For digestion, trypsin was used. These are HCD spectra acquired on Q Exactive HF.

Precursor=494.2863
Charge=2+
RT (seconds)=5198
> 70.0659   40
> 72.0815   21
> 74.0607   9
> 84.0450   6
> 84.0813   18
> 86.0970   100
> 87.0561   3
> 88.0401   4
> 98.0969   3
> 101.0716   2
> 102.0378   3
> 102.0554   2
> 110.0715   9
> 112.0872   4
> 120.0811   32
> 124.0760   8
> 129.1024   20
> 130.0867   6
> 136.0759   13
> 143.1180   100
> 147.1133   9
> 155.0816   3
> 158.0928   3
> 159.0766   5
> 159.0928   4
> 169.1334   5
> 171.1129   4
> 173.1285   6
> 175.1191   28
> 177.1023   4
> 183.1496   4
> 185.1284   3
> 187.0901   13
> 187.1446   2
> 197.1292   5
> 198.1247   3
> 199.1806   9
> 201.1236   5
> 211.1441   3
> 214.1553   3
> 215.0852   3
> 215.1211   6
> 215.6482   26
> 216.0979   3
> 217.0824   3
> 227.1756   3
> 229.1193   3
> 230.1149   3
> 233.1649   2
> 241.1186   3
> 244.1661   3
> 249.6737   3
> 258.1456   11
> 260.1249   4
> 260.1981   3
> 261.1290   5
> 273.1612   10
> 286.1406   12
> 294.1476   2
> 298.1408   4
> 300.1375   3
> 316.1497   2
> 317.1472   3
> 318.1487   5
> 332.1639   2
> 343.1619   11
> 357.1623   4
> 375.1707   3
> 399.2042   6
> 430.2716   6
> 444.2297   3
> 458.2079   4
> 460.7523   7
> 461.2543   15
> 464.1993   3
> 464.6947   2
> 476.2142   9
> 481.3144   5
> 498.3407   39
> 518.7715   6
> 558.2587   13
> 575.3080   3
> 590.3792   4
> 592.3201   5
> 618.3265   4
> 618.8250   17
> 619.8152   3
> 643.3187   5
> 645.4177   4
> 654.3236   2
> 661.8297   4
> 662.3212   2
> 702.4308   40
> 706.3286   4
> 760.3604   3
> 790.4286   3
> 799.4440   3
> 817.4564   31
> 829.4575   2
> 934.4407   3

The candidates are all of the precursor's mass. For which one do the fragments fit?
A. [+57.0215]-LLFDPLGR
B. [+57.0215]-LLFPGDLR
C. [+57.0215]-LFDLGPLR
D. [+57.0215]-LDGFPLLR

D, i.e. [+57.0215]-LDGFPLLR. The b and y ion matches total 3 for A, 3 for B, 3 for C and 8 for D.

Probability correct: 85%
Annotated peaks: 70.07 [immonium P]; 86.10 [immonium L/I]; 88.04 [immonium D]; 112.09 [immonium R-NH3]; 120.08 [immonium F]; 143.12 [a1]; 158.09 [y1-NH3]; 171.11 [b1]; 175.12 [y1]; 183.15 [int. PL-CO]; 199.18 [int. LL-CO]; 211.14 [int. PL]; 227.18 [int. LL]; 249.67 [y4++]; 258.15 [a2]; 286.14 [b2]; 343.16 [b3]; 481.31 [y4-NH3]; 498.34 [y4]; 702.43 [y6]; 799.44 [y7-H2O]; 817.46 [y7]